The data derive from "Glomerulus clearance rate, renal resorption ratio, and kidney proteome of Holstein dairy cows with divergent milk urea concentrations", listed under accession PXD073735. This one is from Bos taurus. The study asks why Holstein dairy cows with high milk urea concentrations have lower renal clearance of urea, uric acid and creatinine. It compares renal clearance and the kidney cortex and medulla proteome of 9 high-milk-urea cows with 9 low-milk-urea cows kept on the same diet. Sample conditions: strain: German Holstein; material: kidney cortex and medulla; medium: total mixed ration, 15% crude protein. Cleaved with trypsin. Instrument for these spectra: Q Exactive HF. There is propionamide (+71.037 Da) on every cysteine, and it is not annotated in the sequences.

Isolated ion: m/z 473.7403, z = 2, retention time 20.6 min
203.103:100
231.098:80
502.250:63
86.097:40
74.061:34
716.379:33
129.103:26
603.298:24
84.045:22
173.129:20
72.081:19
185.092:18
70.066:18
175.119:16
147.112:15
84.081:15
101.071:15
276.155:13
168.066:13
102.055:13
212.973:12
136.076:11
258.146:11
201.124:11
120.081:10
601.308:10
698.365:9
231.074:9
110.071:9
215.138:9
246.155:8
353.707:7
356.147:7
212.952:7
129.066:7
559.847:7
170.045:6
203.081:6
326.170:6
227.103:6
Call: TELTPEEK (high)
Protein match: Utrophin (UTRN, A0AAA9TJR2)
Species: Bos taurus
Neutral mass: 945.466 Da
Residues whose order the peaks leave open: T1-E2, P5-E6
Labelled peaks:
203.103:100 "a2"
231.098:80 "b2"
502.250:63 "y4"
86.097:40 "immonium L/I"
74.061:34 "a1"
716.379:33 "y6"
129.103:26 "y1-18"
603.298:24 "y5"
84.045:22 "immonium E-18"
173.129:20 "?"
72.081:19 "?"
185.092:18 "?"
70.066:18 "immonium P"
175.119:16 "?"
147.112:15 "y1"
84.081:15 "immonium K-17"
101.071:15 "?"
276.155:13 "y2"
168.066:13 "?"
102.055:13 "immonium E"
212.973:12 "?"
136.076:11 "?"
258.146:11 "y2-18"
201.124:11 "?"
120.081:10 "?"
601.308:10 "?"
698.365:9 "y6-18"
231.074:9 "?"
110.071:9 "?"
215.138:9 "internal LT"
246.155:8 "?"
353.707:7 "?"
356.147:7 "internal PEE"
212.952:7 "?"
129.066:7 "?"
559.847:7 "?"
170.045:6 "?"
203.081:6 "?"
326.170:6 "b3-18"
227.103:6 "internal PE"